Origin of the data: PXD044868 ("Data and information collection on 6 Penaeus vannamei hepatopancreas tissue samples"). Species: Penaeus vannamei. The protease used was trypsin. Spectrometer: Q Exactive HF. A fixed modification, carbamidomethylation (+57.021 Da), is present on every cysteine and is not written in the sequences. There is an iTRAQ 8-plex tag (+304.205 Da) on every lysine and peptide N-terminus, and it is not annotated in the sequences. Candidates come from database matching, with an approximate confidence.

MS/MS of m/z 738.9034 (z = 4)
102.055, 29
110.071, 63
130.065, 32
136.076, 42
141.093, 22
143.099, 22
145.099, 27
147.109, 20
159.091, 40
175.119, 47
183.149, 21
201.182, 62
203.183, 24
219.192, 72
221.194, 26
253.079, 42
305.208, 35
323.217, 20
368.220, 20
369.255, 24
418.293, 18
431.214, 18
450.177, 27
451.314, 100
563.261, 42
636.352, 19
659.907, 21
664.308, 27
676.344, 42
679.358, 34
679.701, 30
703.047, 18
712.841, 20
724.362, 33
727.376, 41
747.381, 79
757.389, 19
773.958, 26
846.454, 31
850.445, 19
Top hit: KPIHYAVESGSEEAVALLCDR
ID confidence: probable, 90%
Mods: only the fixed ones; Molecular formula: C115[13C]14H210N34[15N]2O40S; Theoretical neutral mass: 2951.5636 Da; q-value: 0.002; Taxon: Penaeus vannamei
Fragment assignments:
102.055, 29 = immonium E
110.071, 63 = immonium H
130.065, 32 = ?
136.076, 42 = immonium Y
141.093, 22 = ?
143.099, 22 = ?
145.099, 27 = ?
147.109, 20 = ?
159.091, 40 = ?
175.119, 47 = y1
183.149, 21 = ?
201.182, 62 = ?
203.183, 24 = ?
219.192, 72 = ?
221.194, 26 = ?
253.079, 42 = ?
305.208, 35 = ?
323.217, 20 = ?
368.220, 20 = ?
369.255, 24 = b1^2
418.293, 18 = ?
431.214, 18 = ?
450.177, 27 = y3
451.314, 100 = ?
563.261, 42 = y4
636.352, 19 = b12^3
659.907, 21 = b6^2
664.308, 27 = ?
676.344, 42 = y5
679.358, 34 = ?
679.701, 30 = ?
703.047, 18 = b14^3
712.841, 20 = ?
724.362, 33 = ?
727.376, 41 = ?
747.381, 79 = y6
757.389, 19 = ?
773.958, 26 = b8^2
846.454, 31 = y7
850.445, 19 = ?